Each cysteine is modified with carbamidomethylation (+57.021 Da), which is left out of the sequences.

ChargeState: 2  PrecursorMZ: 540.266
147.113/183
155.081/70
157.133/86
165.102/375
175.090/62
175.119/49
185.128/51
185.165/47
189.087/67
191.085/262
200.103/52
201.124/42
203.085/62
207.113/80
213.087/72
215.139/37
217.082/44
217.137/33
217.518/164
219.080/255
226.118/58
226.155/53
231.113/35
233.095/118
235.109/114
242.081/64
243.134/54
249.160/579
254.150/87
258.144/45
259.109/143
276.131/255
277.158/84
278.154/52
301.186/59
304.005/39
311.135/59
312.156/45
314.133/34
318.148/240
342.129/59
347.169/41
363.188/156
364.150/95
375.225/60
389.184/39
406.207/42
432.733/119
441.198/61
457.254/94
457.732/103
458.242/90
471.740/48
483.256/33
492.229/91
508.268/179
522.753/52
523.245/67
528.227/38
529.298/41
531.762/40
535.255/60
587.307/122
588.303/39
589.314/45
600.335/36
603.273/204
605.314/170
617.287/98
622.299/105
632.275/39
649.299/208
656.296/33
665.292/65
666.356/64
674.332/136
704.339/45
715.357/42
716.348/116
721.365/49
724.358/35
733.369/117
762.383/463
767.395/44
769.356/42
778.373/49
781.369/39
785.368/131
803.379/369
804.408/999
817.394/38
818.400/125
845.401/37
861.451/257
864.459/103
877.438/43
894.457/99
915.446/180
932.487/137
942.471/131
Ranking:
  M[+15.9949]AVLNEQMK	0.99
Mods: oxidation on M1 | Chemical formula: C44H78N12O15S2 | Monoisotopic mass: 1078.5151 Da | Share of listed intensity explained: 23% | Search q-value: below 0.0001 | Protein match: Nuclear autoantigenic sperm protein (NASP, Q2T9P4) | Location: 607-615 | Stretches of unproven order: E6-Q7
Ions assigned: 147.113 is y1 +K | 278.154 is y2 +M | 535.255 is y4 +EQ | 649.299 is y5 +N | 762.383 is y6 +L | 861.451 is y7 +V | 932.487 is y8 +A | 219.080 is b2 +M[+15.9949]A | 318.148 is b3 +V | 389.184 is y3-NH3 | 632.275 is y5-NH3 | 155.081 is b2-CH4SO | 254.150 is b3-CH4SO | 191.085 is a2 | 508.268 is p-CH4SO^2

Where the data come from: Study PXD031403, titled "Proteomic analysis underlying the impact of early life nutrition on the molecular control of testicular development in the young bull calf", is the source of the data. The sample analysed here came from Bos taurus. Conditions of this sample: material: testes parenchyma. The proteins were cleaved with trypsin. Spectra were recorded on Q Exactive using HCD fragmentation.